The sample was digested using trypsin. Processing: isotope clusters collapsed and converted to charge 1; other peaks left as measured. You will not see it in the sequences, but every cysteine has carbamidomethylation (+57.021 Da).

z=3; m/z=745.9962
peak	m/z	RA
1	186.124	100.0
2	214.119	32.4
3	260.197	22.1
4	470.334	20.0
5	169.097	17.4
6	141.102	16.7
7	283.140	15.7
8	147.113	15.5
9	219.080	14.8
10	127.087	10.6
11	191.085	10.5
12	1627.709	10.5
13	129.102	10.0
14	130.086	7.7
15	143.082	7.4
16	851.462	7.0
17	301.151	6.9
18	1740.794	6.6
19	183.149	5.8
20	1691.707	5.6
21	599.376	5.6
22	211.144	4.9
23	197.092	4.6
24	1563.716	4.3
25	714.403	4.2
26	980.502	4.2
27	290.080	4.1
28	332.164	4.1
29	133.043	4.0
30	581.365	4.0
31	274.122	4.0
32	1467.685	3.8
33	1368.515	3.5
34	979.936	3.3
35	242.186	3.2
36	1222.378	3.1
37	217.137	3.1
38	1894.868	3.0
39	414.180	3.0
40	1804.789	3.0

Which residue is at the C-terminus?
The residue is lysine (K).

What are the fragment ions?
a2 = 186.124, b2 = 214.119, y2 = 260.197, y4 = 470.334, b3-H2O = 283.140, y1 = 147.113, int. SM = 219.080, int. SM-CO = 191.085, y13-CH4SO = 1627.709, y1-H2O = 129.102, y1-NH3 = 130.086, y7 = 851.462, b3 = 301.151, y14-CH4SO = 1740.794, int. PI-CO = 183.149, y13 = 1691.707, y5 = 599.376, int. PI = 211.144, b2-NH3 = 197.092, y6 = 714.403, y8 = 980.502, int. CE = 290.080, int. SML = 332.164, imm(C(cam)) = 133.043, y5-H2O = 581.365, int. LC = 274.122, y12-CH4SO = 1467.685, y2-H2O = 242.186, b4-H2O = 414.180, y14 = 1804.789

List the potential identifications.
NVSMLCEM(ox)M(ox)QEHDEPILK
P(correct): 0.99

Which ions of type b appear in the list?
b2 and b3.

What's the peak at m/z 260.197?
The peak at m/z 260.197 is the ion y2, which here means the last 2 residues (LK), charge 1+.

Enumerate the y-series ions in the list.
y1, y2, y4, y5, y6, y7, y8, y13 and y14.